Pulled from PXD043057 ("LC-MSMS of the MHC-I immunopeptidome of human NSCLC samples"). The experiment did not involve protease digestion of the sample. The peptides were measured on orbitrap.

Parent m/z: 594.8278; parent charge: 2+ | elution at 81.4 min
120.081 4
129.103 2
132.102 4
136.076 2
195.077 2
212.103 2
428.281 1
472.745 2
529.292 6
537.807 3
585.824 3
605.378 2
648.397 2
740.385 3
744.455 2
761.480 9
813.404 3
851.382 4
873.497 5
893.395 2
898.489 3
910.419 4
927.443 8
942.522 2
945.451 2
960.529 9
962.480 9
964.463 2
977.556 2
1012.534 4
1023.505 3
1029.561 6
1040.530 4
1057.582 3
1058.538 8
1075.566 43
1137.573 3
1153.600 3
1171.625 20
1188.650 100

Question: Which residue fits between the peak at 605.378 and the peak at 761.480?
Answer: That is a gap of 156.102, so it matches arginine (R) (residue mass 156.101).

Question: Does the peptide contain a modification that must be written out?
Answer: None to report.

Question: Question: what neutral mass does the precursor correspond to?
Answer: 1187.641 Da = 2 × (m/z − 1.00728).

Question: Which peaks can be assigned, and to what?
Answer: 132.102 y1, 605.378 y5, 761.480 y6, 977.556 y8, 537.807 y9²⁺, 212.103 b2, 740.385 b6, 744.455 y6-NH3, 873.497 y7-NH3, 960.529 y8-NH3, 1057.582 y9-NH3, 529.292 y9-NH3²⁺, 195.077 b2-NH3, 927.443 b8-NH3, 1040.530 b9-NH3, 585.824 parent-H2O²⁺, 1188.650 parent, 120.081 imm(F)

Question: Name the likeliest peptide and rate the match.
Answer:
1. NPSERRFGIL	0.99

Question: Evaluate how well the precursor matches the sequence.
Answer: Using the theoretical m/z of 594.8278, one obtains an error of 0.0 ppm.

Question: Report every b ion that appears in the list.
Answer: b2 and b6.